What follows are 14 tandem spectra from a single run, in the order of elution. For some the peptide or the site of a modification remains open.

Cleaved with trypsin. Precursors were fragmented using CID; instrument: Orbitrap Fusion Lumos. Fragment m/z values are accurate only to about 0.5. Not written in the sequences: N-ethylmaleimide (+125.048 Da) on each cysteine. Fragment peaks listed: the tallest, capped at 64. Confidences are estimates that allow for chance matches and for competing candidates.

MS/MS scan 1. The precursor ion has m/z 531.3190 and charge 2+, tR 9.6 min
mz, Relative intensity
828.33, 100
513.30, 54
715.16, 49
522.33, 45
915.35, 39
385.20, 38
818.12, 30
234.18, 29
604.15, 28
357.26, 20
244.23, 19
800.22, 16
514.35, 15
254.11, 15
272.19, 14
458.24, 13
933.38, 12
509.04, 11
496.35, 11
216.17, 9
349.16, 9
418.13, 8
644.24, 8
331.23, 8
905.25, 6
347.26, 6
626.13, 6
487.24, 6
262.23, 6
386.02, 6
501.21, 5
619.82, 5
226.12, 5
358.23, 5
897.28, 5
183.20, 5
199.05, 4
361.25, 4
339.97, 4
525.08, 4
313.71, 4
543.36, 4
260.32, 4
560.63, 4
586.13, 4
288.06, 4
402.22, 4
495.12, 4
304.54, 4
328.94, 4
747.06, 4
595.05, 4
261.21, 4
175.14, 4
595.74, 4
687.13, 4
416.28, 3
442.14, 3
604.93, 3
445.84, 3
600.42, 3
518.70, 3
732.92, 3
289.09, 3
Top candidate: RATLTTAISK 95%
Cleavages seen: 6 of 9; Residues the ladder does not order: R1-L4
Annotation: 234.18 y2; 272.19 b5²⁺; 418.13 y4; 442.14 b4; 458.24 b9²⁺; 501.21 y5-H2O; 522.33 precursor-H2O²⁺; 525.08 b5-H2O; 626.13 b6-H2O; 644.24 b6; 715.16 b7; 828.33 b8; 897.28 b9-H2O; 915.35 b9

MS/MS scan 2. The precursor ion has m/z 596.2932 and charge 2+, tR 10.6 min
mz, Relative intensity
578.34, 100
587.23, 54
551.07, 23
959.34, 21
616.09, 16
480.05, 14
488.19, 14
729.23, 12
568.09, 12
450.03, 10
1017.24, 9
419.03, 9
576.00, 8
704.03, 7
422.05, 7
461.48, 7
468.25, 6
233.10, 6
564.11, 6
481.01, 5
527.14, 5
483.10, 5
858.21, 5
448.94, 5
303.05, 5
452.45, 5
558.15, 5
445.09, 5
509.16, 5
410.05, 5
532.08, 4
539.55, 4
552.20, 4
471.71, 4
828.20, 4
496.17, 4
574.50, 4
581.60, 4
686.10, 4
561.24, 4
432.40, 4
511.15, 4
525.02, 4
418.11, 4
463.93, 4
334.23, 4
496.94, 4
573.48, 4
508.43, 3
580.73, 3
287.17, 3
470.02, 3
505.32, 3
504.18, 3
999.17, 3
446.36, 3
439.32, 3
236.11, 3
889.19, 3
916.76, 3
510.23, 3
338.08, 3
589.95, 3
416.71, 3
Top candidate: unidentified

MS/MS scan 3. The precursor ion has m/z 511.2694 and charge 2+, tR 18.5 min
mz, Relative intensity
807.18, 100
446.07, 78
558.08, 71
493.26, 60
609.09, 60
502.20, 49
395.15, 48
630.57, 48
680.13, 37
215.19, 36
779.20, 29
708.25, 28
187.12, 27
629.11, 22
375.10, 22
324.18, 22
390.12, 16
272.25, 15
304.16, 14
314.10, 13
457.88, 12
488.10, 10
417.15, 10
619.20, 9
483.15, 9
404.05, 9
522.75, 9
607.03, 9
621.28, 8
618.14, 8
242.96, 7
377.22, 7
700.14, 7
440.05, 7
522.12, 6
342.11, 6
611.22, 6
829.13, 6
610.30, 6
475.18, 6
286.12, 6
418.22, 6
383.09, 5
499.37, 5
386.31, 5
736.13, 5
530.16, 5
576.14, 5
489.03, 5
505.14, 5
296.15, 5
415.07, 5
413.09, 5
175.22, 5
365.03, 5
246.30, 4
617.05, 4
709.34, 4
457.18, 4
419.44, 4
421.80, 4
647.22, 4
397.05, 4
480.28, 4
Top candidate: EIVAYAAER 95%
Cleavages seen: 6 of 8; Residues the ladder does not order: E1-I2, E8-R9
Annotation: 215.19 a2; 242.96 b2; 304.16 y2; 314.10 a3; 324.18 b3-H2O; 342.11 b3; 375.10 y3; 390.12 y7²⁺; 395.15 b4-H2O; 413.09 b4; 446.07 y4; 502.20 precursor-H2O²⁺; 558.08 b5-H2O; 576.14 b5; 609.09 y5; 619.20 a6; 629.11 b6-H2O; 647.22 b6; 680.13 y6; 700.14 b7-H2O; 779.20 y7

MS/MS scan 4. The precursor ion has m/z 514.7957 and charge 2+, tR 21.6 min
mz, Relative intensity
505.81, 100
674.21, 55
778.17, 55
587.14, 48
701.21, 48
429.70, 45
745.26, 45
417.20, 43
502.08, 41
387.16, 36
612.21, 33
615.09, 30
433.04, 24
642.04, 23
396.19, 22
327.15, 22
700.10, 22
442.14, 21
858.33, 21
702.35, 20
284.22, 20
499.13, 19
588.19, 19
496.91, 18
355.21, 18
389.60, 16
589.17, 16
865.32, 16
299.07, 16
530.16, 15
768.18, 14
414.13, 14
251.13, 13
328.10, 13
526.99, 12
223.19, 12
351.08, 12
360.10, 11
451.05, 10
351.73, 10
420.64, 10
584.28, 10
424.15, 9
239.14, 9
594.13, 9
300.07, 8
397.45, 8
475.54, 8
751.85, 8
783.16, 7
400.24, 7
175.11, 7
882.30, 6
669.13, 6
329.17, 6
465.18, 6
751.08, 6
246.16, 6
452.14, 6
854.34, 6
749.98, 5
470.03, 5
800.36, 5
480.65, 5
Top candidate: LGENLQKAR 55%; alternatively another sequence or form 45%
Annotation: 175.11 y1; 246.16 y2; 414.13 b4; 429.70 y7²⁺; 502.08 y4; 505.81 precursor-H2O²⁺; 526.99 b5; 615.09 y5; 783.16 b7; 854.34 b8; 858.33 y7

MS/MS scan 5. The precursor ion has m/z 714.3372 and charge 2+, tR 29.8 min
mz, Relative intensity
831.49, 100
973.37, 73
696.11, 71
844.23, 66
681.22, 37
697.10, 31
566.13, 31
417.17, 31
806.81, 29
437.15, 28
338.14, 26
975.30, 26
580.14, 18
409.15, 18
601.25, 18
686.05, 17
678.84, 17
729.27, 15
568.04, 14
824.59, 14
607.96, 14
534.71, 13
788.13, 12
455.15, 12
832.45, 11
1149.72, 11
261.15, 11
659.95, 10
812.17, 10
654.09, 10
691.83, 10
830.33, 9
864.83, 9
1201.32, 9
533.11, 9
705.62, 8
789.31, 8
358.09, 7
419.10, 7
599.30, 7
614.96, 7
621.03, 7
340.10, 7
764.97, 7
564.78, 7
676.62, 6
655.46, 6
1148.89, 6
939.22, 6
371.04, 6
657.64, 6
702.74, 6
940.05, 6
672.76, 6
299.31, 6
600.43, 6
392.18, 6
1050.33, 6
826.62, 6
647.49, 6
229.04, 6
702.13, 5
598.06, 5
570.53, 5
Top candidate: EPEVEYTYGVNK 99%
Cleavages seen: 7 of 11; Residues the ladder does not order: E1-P2, E3-V4, G9-V10, N11-K12
Annotation: 261.15 y2; 338.14 b3-H2O; 417.17 y4; 437.15 b4-H2O; 455.15 b4; 566.13 b5-H2O; 580.14 y5; 601.25 y10²⁺; 681.22 y6; 729.27 b6-H2O; 830.33 b7-H2O; 844.23 y7; 973.37 y8; 1050.33 b9-H2O

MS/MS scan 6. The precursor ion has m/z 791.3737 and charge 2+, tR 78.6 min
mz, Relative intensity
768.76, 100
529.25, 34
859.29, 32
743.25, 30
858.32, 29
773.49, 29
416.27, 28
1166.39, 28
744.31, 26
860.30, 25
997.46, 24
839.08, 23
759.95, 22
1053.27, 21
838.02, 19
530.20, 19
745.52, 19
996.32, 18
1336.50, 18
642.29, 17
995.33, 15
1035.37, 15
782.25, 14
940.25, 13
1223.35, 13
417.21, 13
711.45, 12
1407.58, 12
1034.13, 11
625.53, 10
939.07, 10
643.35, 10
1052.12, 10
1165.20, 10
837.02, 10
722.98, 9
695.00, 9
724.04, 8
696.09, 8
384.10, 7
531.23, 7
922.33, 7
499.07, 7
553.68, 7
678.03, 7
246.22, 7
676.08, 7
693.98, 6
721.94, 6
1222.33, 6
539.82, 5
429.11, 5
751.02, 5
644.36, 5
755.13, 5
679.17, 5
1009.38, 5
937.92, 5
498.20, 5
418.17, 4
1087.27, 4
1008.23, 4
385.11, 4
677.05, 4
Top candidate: unidentified

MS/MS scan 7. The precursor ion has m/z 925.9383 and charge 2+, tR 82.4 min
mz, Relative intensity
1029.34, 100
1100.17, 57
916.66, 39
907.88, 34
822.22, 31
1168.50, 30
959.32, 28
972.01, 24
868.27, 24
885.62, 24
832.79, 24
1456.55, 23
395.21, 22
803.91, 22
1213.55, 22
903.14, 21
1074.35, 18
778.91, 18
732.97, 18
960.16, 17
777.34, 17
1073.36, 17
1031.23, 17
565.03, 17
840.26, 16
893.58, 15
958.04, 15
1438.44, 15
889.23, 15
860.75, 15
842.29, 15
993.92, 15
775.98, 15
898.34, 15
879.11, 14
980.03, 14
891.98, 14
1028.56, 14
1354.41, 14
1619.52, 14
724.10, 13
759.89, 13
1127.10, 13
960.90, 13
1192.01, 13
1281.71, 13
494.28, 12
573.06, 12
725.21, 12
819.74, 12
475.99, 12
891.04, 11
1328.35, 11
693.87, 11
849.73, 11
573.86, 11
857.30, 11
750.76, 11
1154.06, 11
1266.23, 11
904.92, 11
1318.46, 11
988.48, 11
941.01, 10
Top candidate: LTEYMLAGDYEAVYGR 95%
Cleavages seen: 9 of 15; Residues the ladder does not order: L1-M5, Y10-E11, G15-R16
Annotation: 395.21 y3; 494.28 y4; 565.03 y5; 822.22 b7; 840.26 y7-NH3; 857.30 y7; 879.11 b8; 916.66 precursor-H2O²⁺; 1029.34 y9; 1100.17 y10; 1213.55 y11; 1438.44 b13-H2O; 1456.55 b13; 1619.52 b14

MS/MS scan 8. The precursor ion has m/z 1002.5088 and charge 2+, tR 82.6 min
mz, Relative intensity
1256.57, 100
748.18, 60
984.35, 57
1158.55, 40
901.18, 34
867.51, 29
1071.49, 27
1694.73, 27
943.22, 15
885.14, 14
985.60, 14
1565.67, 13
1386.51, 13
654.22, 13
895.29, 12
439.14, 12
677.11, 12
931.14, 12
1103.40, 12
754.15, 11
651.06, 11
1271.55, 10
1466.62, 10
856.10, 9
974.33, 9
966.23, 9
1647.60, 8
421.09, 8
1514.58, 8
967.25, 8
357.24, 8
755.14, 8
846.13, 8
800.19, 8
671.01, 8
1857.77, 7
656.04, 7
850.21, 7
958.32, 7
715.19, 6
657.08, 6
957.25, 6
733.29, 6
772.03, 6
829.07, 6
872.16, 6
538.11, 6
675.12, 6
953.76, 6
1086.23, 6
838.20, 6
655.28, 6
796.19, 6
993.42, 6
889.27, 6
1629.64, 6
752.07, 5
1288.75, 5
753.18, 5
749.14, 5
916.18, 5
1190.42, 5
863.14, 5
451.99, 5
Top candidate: (-17.03)-QGIGLQAYGNRDPLVEYK 85%; alternatively another sequence or form 15%
Cleavages seen: 9 of 17; Residues the ladder does not order: Q1-L5, Q6-Y8, G9-N10, P13-L14
Annotation: 421.09 y3-H2O; 439.14 y3; 451.99 b5; 538.11 y4; 651.06 b7 or y5; 677.11 y11²⁺ or b13²⁺; 748.18 y6; 749.14 y6 iso1; 796.19 b8-H2O; 863.14 y7; 985.60 b10; 993.42 precursor-H2O²⁺; 1190.42 y10; 1256.57 b12; 1466.62 b14; 1565.67 b15; 1647.60 y14-H2O; 1694.73 b16; 1857.77 b17

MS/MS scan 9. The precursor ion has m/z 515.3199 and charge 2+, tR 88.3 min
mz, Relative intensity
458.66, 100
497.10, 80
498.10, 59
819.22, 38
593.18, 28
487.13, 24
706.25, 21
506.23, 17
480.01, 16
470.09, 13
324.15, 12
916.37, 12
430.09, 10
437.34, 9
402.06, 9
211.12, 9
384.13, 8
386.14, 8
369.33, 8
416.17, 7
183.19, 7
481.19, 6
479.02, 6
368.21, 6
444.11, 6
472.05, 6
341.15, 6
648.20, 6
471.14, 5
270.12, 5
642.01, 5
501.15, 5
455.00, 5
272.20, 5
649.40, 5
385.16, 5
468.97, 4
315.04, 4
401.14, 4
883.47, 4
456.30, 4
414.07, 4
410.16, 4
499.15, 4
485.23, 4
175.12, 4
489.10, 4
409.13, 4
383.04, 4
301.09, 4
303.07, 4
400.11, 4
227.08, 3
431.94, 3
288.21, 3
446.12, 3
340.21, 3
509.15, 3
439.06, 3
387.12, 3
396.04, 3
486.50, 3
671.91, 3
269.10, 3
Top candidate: unidentified

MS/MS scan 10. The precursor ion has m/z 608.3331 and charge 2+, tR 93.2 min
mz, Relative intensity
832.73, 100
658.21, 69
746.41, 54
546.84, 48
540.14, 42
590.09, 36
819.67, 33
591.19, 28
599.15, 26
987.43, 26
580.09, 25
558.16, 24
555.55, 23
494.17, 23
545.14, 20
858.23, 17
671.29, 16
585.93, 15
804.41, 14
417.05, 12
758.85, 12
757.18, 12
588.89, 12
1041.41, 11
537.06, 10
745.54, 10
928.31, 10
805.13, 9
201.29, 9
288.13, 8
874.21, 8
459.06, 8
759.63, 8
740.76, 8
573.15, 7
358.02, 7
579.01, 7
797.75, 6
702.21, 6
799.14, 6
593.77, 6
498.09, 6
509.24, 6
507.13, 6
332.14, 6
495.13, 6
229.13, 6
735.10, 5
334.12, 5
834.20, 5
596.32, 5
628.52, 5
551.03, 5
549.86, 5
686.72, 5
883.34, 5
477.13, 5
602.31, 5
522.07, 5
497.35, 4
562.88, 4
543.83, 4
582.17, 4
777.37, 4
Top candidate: none found

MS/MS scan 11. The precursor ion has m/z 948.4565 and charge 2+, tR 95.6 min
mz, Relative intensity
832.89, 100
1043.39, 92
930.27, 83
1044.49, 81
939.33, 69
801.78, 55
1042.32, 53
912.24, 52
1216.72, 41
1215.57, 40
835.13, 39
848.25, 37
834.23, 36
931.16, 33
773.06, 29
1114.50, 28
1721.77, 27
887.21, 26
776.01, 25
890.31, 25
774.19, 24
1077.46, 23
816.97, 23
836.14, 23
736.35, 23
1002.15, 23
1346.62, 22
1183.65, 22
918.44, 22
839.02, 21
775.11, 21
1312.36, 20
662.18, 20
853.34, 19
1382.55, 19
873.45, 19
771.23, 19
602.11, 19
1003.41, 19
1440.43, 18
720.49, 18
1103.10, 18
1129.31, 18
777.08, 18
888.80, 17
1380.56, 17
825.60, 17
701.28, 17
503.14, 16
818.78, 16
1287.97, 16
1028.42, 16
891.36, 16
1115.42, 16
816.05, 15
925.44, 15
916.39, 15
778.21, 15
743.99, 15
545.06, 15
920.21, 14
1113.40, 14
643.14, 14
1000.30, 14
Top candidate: no reliable match

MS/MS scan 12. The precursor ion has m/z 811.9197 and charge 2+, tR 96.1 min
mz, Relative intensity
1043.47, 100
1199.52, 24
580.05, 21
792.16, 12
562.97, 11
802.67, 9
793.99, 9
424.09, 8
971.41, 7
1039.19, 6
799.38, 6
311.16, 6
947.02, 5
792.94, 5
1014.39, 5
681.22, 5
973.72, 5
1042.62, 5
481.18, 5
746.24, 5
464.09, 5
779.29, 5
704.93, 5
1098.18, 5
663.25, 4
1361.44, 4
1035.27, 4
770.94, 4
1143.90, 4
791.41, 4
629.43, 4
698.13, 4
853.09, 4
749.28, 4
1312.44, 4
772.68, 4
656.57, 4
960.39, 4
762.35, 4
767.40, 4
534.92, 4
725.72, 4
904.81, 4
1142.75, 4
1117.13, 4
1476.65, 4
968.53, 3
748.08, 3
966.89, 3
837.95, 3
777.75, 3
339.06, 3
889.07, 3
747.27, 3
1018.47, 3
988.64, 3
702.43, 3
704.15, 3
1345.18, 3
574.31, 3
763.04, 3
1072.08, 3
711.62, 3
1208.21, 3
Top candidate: no confident match

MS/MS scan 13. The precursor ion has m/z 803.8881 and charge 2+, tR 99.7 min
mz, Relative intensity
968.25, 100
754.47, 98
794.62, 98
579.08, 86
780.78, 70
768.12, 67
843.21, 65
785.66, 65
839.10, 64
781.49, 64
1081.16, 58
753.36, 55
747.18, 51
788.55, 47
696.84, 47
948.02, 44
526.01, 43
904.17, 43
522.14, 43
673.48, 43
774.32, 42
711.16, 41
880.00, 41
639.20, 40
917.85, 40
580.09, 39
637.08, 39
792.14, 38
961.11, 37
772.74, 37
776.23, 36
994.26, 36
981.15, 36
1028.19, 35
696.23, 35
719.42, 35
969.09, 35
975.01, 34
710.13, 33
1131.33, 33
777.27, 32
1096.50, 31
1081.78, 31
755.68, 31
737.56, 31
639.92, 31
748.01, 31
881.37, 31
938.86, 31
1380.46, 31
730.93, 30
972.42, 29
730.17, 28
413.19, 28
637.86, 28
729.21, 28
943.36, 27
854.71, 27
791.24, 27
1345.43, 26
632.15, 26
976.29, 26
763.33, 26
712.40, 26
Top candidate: LIAEVIEEMGMEDK 95%
Cleavages seen: 9 of 13; Residues the ladder does not order: A3-V5, M11-E12, D13-K14
Annotation: 522.14 y4; 526.01 b5; 579.08 y5; 580.09 y5 iso1; 639.20 b6; 710.13 y6; 747.18 y13²⁺; 768.12 b7; 794.62 precursor-H2O²⁺; 839.10 y7; 968.25 y8; 969.09 y8 iso1; 1028.19 b9; 1081.16 y9; 1345.43 b12; 1380.46 y12

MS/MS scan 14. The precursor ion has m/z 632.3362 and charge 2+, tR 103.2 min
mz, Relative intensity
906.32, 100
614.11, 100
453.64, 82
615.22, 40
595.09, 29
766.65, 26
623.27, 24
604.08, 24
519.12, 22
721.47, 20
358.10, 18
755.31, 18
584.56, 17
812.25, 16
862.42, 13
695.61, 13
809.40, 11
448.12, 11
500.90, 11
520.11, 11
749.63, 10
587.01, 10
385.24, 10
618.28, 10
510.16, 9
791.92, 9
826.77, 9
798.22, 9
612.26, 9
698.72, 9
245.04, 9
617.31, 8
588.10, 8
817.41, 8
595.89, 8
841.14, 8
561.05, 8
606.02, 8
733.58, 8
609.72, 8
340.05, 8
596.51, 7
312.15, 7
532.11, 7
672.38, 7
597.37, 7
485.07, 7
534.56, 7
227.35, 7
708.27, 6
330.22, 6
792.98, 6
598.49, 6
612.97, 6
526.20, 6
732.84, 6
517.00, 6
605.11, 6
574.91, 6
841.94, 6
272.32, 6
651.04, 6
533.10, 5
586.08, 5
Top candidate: EDIPTLFMGIK 90%
Cleavages seen: 6 of 10; Residues the ladder does not order: E1-D2, M8-K11
Annotation: 245.04 b2; 330.22 a3; 340.05 b3-H2O; 358.10 b3; 448.12 y4; 453.64 y8²⁺; 510.16 y9²⁺; 595.09 y5; 623.27 precursor-H2O²⁺; 708.27 y6; 798.22 b7-H2O; 809.40 y7; 906.32 y8